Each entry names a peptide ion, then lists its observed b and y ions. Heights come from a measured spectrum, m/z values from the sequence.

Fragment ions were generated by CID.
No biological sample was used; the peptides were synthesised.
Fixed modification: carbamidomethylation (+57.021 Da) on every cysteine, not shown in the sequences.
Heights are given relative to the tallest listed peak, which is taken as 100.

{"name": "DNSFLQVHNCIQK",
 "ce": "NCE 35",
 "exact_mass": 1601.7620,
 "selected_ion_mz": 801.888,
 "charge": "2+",
 "msms": {"230.077": [2.5, "b2"], "275.171": [5.2, "y2"], "317.109": [5.2, "b3"], "388.255": [10.1, "y3"], "464.178": [6.9, "b4"], "471.227": [5.5, "b8 2+"], "528.249": [4.8, "b9 2+"], "548.286": [22.6, "y4"], "570.303": [2.2, "y9 2+"], "577.262": [10.1, "b5"], "608.264": [7.8, "b10 2+"], "662.329": [43.4, "y5"], "664.806": [6.2, "b11 2+"], "687.353": [38.6, "y11 2+"], "705.320": [23.7, "b6"], "728.836": [11.6, "b12 2+"], "744.375": [100.0, "y12 2+"], "898.456": [68.7, "y7"], "941.448": [27.2, "b8"], "1026.515": [48.2, "y8"], "1055.490": [8.4, "b9"], "1139.599": [25.6, "y9"], "1215.521": [7.5, "b10"], "1286.667": [1.6, "y10"], "1328.605": [28.6, "b11"], "1373.699": [0.6, "y11"], "1456.664": [16.4, "b12"]}}

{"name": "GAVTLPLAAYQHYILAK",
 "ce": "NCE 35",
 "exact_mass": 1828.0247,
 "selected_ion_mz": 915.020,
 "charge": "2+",
 "msms": {"329.182": [4.9, "b4"], "331.234": [4.8, "y3"], "442.266": [11.6, "b5"], "444.318": [5.5, "y4"], "518.285": [1.2, "y8 2+"], "539.319": [3.8, "b6"], "589.322": [2.8, "y10 2+"], "607.381": [9.4, "y5"], "652.403": [5.5, "b7"], "693.364": [4.3, "b13 2+"], "694.390": [53.0, "y12 2+"], "723.440": [6.8, "b8"], "744.440": [12.4, "y6"], "750.932": [17.4, "y13 2+"], "794.477": [6.1, "b9"], "801.456": [18.3, "y14 2+"], "806.448": [4.4, "b15 2+"], "872.499": [18.6, "y7"], "957.540": [4.4, "b10"], "1035.562": [21.0, "y8"], "1085.599": [2.9, "b11"], "1106.599": [22.9, "y9"], "1177.636": [11.3, "y10"], "1222.658": [4.5, "b12"], "1290.720": [5.1, "y11"], "1385.721": [4.2, "b13"], "1387.773": [100.0, "y12"], "1498.805": [5.5, "b14"], "1500.857": [4.9, "y13"], "1601.905": [2.4, "y14"], "1611.889": [4.9, "b15"], "1682.927": [5.6, "b16"], "1700.973": [0.9, "y15"]}}

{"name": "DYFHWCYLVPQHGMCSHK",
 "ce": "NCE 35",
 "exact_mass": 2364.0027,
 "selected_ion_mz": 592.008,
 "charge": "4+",
 "msms": {"186.106": [0.3, "y3 2+"], "221.430": [0.1, "y5 3+"], "266.121": [0.5, "y4 2+"], "279.098": [3.8, "b2"], "282.116": [0.3, "b4 2+"], "284.172": [0.8, "y2"], "286.123": [0.5, "y7 3+"], "360.152": [1.8, "y6 2+"], "361.160": [4.1, "y9 3+"], "371.204": [0.5, "y3"], "375.156": [0.7, "b5 2+"], "394.183": [2.6, "y10 3+"], "426.166": [1.2, "b3"], "431.878": [0.6, "y11 3+"], "455.171": [4.2, "b6 2+"], "486.232": [2.7, "y12 3+"], "492.711": [2.8, "y8 2+"], "531.234": [2.8, "y4"], "536.703": [7.8, "b7 2+"], "539.576": [2.3, "y13 3+"], "541.237": [100.0, "y9 2+"], "549.578": [1.6, "b12 3+"], "563.225": [3.6, "b4"], "601.602": [1.4, "y14 3+"], "612.266": [0.9, "b14 3+"], "642.779": [24.5, "b9 2+"], "647.289": [14.1, "y15 3+"], "647.313": [14.1, "y11 2+"], "662.275": [0.8, "y5"], "665.609": [0.9, "b15 3+"], "691.305": [1.7, "b10 2+"], "696.311": [49.9, "y16 3+"], "719.296": [3.0, "y6"], "728.845": [7.1, "y12 2+"], "740.306": [1.3, "b17 3+"], "749.304": [2.5, "b5"], "750.666": [1.1, "y17 3+"], "852.375": [0.3, "b13 2+"], "856.355": [1.7, "y7"], "901.900": [1.8, "y14 2+"], "909.335": [3.3, "b6"], "970.429": [0.4, "y15 2+"], "984.414": [1.5, "y8"], "1041.426": [0.2, "b16 2+"], "1072.398": [3.9, "b7"], "1180.535": [0.1, "y10"], "1185.482": [4.4, "b8"], "1284.551": [0.4, "b9"], "1293.619": [0.2, "y11"]}}

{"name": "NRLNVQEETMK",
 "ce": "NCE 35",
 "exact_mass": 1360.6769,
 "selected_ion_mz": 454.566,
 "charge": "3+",
 "msms": {"136.079": [1.2, "b2 2+"], "147.113": [4.3, "y1"], "190.104": [0.2, "y3 2+"], "192.621": [0.1, "b3 2+"], "249.643": [7.8, "b4 2+"], "271.151": [9.8, "b2"], "278.153": [4.0, "y2"], "299.177": [51.1, "b5 2+"], "319.147": [5.7, "y5 2+"], "363.206": [48.2, "b6 2+"], "379.201": [8.4, "y3"], "383.176": [40.1, "y6 2+"], "384.235": [10.2, "b3"], "427.728": [21.1, "b7 2+"], "432.710": [49.2, "y7 2+"], "489.732": [3.8, "y8 2+"], "492.249": [7.1, "b8 2+"], "498.278": [64.4, "b4"], "508.244": [24.4, "y4"], "542.773": [9.0, "b9 2+"], "546.274": [13.7, "y9 2+"], "597.347": [32.7, "b5"], "608.293": [10.1, "b10 2+"], "624.324": [3.5, "y10 2+"], "637.286": [100.0, "y5"], "725.405": [5.8, "b6"], "765.345": [41.8, "y6"], "854.448": [0.2, "b7"], "864.413": [2.4, "y7"], "983.490": [0.1, "b8"], "1084.538": [0.2, "b9"]}}

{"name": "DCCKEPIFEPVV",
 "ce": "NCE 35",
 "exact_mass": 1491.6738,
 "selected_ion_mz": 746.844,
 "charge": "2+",
 "msms": {"217.155": [2.2, "y2"], "276.065": [2.4, "b2"], "314.207": [49.3, "y3"], "395.647": [0.1, "b6 2+"], "436.096": [4.8, "b3"], "443.250": [16.7, "y4"], "452.189": [0.1, "b7 2+"], "525.723": [1.6, "b8 2+"], "529.300": [0.5, "y9 2+"], "564.190": [6.6, "b4"], "590.244": [20.8, "b9 2+"], "590.318": [20.8, "y5"], "609.315": [1.1, "y10 2+"], "638.770": [25.2, "b10 2+"], "688.305": [85.7, "b11 2+"], "693.233": [34.1, "b5"], "703.403": [1.7, "y6"], "790.286": [1.8, "b6"], "800.455": [29.5, "y7"], "903.370": [35.7, "b7"], "929.498": [7.2, "y8"], "1050.438": [47.3, "b8"], "1057.593": [4.1, "y9"], "1179.481": [100.0, "b9"], "1217.623": [4.6, "y10"], "1276.534": [0.1, "b10"], "1375.602": [0.1, "b11"]}}

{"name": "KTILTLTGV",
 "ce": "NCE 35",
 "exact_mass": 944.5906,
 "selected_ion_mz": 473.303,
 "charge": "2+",
 "msms": {"175.108": [28.1, "y2"], "230.150": [6.2, "b2"], "276.155": [52.3, "y3"], "335.729": [0.3, "b6 2+"], "343.234": [20.3, "b3"], "386.252": [4.3, "b7 2+"], "389.239": [86.4, "y4"], "414.763": [10.7, "b8 2+"], "456.318": [100.0, "b4"], "490.287": [69.6, "y5"], "557.366": [94.4, "b5"], "603.371": [26.9, "y6"], "670.450": [63.0, "b6"], "716.455": [6.7, "y7"], "771.497": [78.7, "b7"], "817.503": [0.3, "y8"], "828.519": [34.6, "b8"]}}

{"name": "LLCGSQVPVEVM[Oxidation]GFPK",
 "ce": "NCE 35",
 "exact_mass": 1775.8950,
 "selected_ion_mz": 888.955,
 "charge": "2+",
 "msms": {"387.206": [1.9, "b3"], "391.234": [0.4, "y3"], "444.228": [0.8, "b4"], "448.255": [1.7, "y4"], "510.265": [0.4, "y9 2+"], "531.260": [2.0, "b5"], "595.291": [3.0, "y5"], "659.318": [7.7, "b6"], "667.345": [1.0, "y12 2+"], "694.359": [3.5, "y6"], "758.387": [34.3, "b7"], "775.871": [16.2, "y14 2+"], "823.402": [4.9, "y7"], "832.413": [1.2, "y15 2+"], "855.439": [1.1, "b8"], "922.470": [1.2, "y8"], "954.508": [2.2, "b9"], "1019.523": [100.0, "y9"], "1083.550": [2.5, "b10"], "1118.591": [17.0, "y10"], "1182.619": [2.5, "b11"], "1246.650": [4.6, "y11"], "1329.654": [1.4, "b12"], "1333.682": [2.3, "y12"], "1386.676": [0.4, "b13"], "1390.703": [5.1, "y13"], "1533.744": [4.1, "b14"], "1550.734": [0.5, "y14"], "1630.797": [0.1, "b15"]}}

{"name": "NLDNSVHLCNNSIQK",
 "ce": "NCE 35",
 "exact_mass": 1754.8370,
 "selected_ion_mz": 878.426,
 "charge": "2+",
 "msms": {"275.171": [2.4, "y2"], "343.161": [2.8, "b3"], "388.255": [3.1, "y3"], "432.206": [0.2, "y7 2+"], "447.227": [0.3, "b8 2+"], "457.204": [2.5, "b4"], "475.287": [4.4, "y4"], "527.243": [4.0, "b9 2+"], "544.236": [3.8, "b5"], "557.277": [7.5, "y9 2+"], "589.330": [6.7, "y5"], "641.286": [2.5, "b11 2+"], "643.305": [5.6, "b6"], "650.327": [3.4, "y11 2+"], "684.802": [7.5, "b12 2+"], "703.373": [12.7, "y6"], "707.349": [44.2, "y12 2+"], "741.344": [3.4, "b13 2+"], "764.862": [31.9, "y13 2+"], "780.363": [31.3, "b7"], "805.373": [6.9, "b14 2+"], "821.404": [13.2, "y14 2+"], "863.404": [65.1, "y7"], "893.448": [23.6, "b8"], "976.488": [45.4, "y8"], "1053.478": [10.3, "b9"], "1113.547": [100.0, "y9"], "1167.521": [6.2, "b10"], "1212.615": [16.5, "y10"], "1281.564": [7.4, "b11"], "1299.647": [12.1, "y11"], "1368.596": [7.0, "b12"], "1413.690": [4.7, "y12"], "1481.680": [19.7, "b13"], "1528.717": [5.3, "y13"], "1609.739": [8.5, "b14"]}}

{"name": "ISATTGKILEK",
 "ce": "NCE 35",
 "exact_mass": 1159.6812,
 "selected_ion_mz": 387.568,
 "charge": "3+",
 "msms": {"138.581": [0.2, "y2 2+"], "147.113": [1.1, "y1"], "195.123": [0.1, "y3 2+"], "201.123": [7.0, "b2"], "251.665": [0.7, "y4 2+"], "276.155": [1.0, "y2"], "330.190": [0.3, "b7 2+"], "344.224": [0.3, "y6 2+"], "373.208": [1.3, "b4"], "394.747": [1.1, "y7 2+"], "443.274": [0.2, "b9 2+"], "445.271": [5.0, "y8 2+"], "474.256": [0.6, "b5"], "480.790": [69.3, "y9 2+"], "502.324": [1.0, "y4"], "507.795": [1.5, "b10 2+"], "524.306": [100.0, "y10 2+"], "531.277": [18.6, "b6"], "630.419": [0.2, "y5"], "659.372": [0.4, "b7"], "687.440": [0.4, "y6"], "772.456": [0.2, "b8"], "788.488": [0.3, "y7"], "885.540": [0.4, "b9"], "889.535": [0.1, "y8"]}}

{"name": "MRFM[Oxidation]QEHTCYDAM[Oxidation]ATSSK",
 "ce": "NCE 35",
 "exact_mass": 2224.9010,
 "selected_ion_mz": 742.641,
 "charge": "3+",
 "msms": {"218.112": [0.9, "b3 2+"], "234.145": [3.2, "y2"], "288.149": [7.1, "b2"], "291.630": [3.6, "b4 2+"], "321.177": [12.2, "y3"], "355.659": [5.0, "b5 2+"], "420.181": [5.4, "b6 2+"], "422.225": [14.4, "y4"], "435.217": [3.8, "b3"], "488.710": [57.5, "b7 2+"], "493.262": [16.8, "y5"], "495.216": [18.1, "y9 2+"], "539.234": [60.9, "b8 2+"], "575.231": [16.7, "y10 2+"], "582.253": [18.7, "b4"], "619.249": [44.8, "b9 2+"], "625.755": [26.2, "y11 2+"], "640.297": [10.3, "y6"], "694.284": [75.7, "y12 2+"], "711.334": [100.0, "y7"], "758.294": [51.8, "b11 2+"], "758.806": [51.8, "y13 2+"], "793.813": [22.6, "b12 2+"], "822.835": [7.6, "y14 2+"], "826.361": [43.2, "y8"], "839.354": [52.0, "b6"], "867.331": [32.5, "b13 2+"], "896.353": [5.4, "y15 2+"], "902.849": [12.3, "b14 2+"], "953.373": [23.3, "b15 2+"], "969.887": [16.3, "y16 2+"], "976.413": [55.5, "b7"], "989.424": [65.0, "y9"], "996.889": [11.5, "b16 2+"], "1047.938": [7.4, "y17 2+"], "1077.460": [8.6, "b8"], "1149.455": [49.0, "y10"], "1250.503": [40.1, "y11"], "1387.562": [3.0, "y12"], "1400.554": [0.6, "b10"], "1516.604": [1.5, "y13"], "1586.619": [1.5, "b12"]}}

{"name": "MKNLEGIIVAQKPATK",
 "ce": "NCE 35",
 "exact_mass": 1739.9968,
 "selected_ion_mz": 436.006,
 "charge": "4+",
 "msms": {"130.575": [0.8, "b2 2+"], "147.113": [0.8, "y1"], "160.102": [0.1, "y3 2+"], "182.120": [0.1, "y5 3+"], "187.596": [0.2, "b3 2+"], "208.629": [0.7, "y4 2+"], "244.138": [1.2, "b4 2+"], "248.160": [0.4, "y2"], "248.485": [0.4, "y7 3+"], "260.143": [1.3, "b2"], "281.508": [3.2, "y8 3+"], "336.706": [0.8, "y6 2+"], "337.171": [2.7, "b6 2+"], "356.897": [7.3, "y10 3+"], "372.224": [25.3, "y7 2+"], "374.186": [1.2, "b3"], "393.713": [7.8, "b7 2+"], "416.250": [6.7, "y4"], "442.592": [0.7, "b12 3+"], "450.255": [2.0, "b8 2+"], "474.943": [0.1, "b13 3+"], "487.270": [3.9, "b4"], "494.628": [1.5, "y14 3+"], "498.622": [0.3, "b14 3+"], "499.789": [1.3, "b9 2+"], "534.842": [6.9, "y10 2+"], "544.345": [3.8, "y5"], "563.353": [100.0, "y11 2+"], "599.337": [1.3, "b11 2+"], "616.312": [7.2, "b5"], "627.874": [3.8, "y12 2+"], "663.384": [0.3, "b12 2+"], "672.404": [2.2, "y6"], "673.334": [6.6, "b6"], "684.417": [1.3, "y13 2+"], "741.438": [3.2, "y14 2+"], "743.441": [4.6, "y7"], "747.429": [0.3, "b14 2+"], "786.418": [7.7, "b7"], "797.953": [0.1, "b15 2+"], "805.485": [0.1, "y15 2+"], "842.509": [1.0, "y8"], "899.502": [1.4, "b8"], "955.594": [0.1, "y9"], "998.570": [0.1, "b9"], "1069.607": [0.1, "b10"]}}

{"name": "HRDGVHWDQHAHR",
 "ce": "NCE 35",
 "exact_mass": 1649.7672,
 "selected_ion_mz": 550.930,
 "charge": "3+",
 "msms": {"175.119": [19.8, "y1"], "192.111": [0.5, "y3 2+"], "205.101": [0.4, "b3 2+"], "233.611": [2.2, "b4 2+"], "260.641": [2.4, "y4 2+"], "294.167": [16.7, "b2"], "312.178": [21.0, "y2"], "324.670": [11.8, "y5 2+"], "351.675": [43.2, "b6 2+"], "382.183": [5.6, "y6 2+"], "383.215": [32.7, "y3"], "409.194": [25.3, "b3"], "444.715": [26.0, "b7 2+"], "475.223": [49.8, "y7 2+"], "502.228": [100.0, "b8 2+"], "520.274": [49.7, "y4"], "543.752": [13.5, "y8 2+"], "565.284": [21.3, "b5"], "566.258": [24.4, "b9 2+"], "593.287": [2.9, "y9 2+"], "621.797": [32.3, "y10 2+"], "648.332": [62.6, "y5"], "670.306": [39.8, "b11 2+"], "679.311": [18.3, "y11 2+"], "702.343": [67.9, "b6"], "738.835": [59.7, "b12 2+"], "757.361": [3.6, "y12 2+"], "763.359": [66.1, "y6"], "888.422": [4.4, "b7"], "949.439": [25.1, "y7"], "1003.449": [25.4, "b8"], "1086.498": [1.1, "y8"], "1131.508": [4.1, "b9"], "1339.604": [0.7, "b11"]}}

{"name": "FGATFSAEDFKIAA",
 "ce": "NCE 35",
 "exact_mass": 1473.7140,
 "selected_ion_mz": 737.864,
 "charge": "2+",
 "msms": {"205.097": [0.2, "b2"], "274.176": [2.3, "y3"], "276.134": [4.2, "b3"], "377.182": [4.1, "b4"], "397.208": [1.3, "y7 2+"], "402.271": [6.7, "y4"], "476.243": [0.9, "y9 2+"], "524.250": [6.8, "b5"], "549.340": [8.6, "y5"], "600.301": [3.1, "y11 2+"], "601.280": [8.3, "b11 2+"], "611.282": [17.9, "b6"], "635.819": [6.8, "y12 2+"], "657.822": [36.7, "b12 2+"], "664.330": [19.0, "y13 2+"], "664.366": [19.0, "y6"], "682.320": [6.4, "b7"], "693.340": [100.0, "b13 2+"], "793.409": [15.3, "y7"], "811.362": [6.1, "b8"], "864.446": [10.3, "y8"], "926.389": [12.5, "b9"], "951.478": [23.3, "y9"], "1073.457": [12.4, "b10"], "1098.547": [12.3, "y10"], "1199.594": [5.5, "y11"], "1201.552": [20.9, "b11"], "1270.631": [1.3, "y12"], "1314.636": [13.8, "b12"], "1327.653": [0.5, "y13"], "1385.674": [0.2, "b13"]}}

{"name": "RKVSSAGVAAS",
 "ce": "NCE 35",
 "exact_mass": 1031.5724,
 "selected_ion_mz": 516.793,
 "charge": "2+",
 "msms": {"177.087": [1.6, "y2"], "248.124": [2.1, "y3"], "285.203": [1.2, "b2"], "315.190": [1.3, "b6 2+"], "343.701": [1.2, "b7 2+"], "347.193": [0.4, "y4"], "384.272": [10.6, "b3"], "393.235": [14.4, "b8 2+"], "404.214": [1.6, "y5"], "428.754": [66.8, "b9 2+"], "438.743": [2.9, "y10 2+"], "464.272": [100.0, "b10 2+"], "471.304": [2.5, "b4"], "475.251": [1.2, "y6"], "558.336": [2.1, "b5"], "629.373": [6.8, "b6"], "649.315": [0.5, "y8"], "686.394": [2.8, "b7"], "748.384": [0.5, "y9"], "785.463": [27.8, "b8"], "856.500": [8.5, "b9"], "927.537": [0.4, "b10"]}}